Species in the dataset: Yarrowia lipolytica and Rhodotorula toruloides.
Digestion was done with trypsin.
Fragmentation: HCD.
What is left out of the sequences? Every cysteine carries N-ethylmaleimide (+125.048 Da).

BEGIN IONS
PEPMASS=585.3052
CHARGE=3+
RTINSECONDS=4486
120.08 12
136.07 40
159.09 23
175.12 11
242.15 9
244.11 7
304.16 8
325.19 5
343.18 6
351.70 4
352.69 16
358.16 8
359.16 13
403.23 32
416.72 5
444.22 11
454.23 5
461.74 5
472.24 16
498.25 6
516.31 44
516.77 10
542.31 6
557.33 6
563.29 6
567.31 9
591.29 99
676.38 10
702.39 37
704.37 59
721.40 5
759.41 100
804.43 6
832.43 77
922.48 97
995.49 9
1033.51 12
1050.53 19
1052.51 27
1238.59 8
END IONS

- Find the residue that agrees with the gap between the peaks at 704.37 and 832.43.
  Delta = 128.06; match: glutamine (Q) (residue mass 128.06).

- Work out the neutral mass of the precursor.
  Result 1752.894 Da; calc: (m/z − 1.00728) × 3.

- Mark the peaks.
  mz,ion
175.12,y1
304.16,y2
403.23,y3
516.31,y4
702.39,y5
351.70,y5++
759.41,y6
922.48,y7
461.74,y7++
1050.53,y8
444.22,b4
591.29,b5
704.37,b6
352.69,b6++
832.43,b7
416.72,b7++
995.49,b8
498.25,b8++
1052.51,b9
1238.59,b10
1033.51,y8-NH3
516.77,y8-H2O++
563.29,a5
676.38,a6
804.43,a7
242.15,int. LQ
244.11,int. GW
120.08,immonium F
136.07,immonium Y
159.09,immonium W

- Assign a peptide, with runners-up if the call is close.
  RADTFLQYGWIVER 0.99

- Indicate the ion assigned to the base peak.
  Peak m/z 759.41 -> y6: the last 6 residues (GWIVER), charge 1+.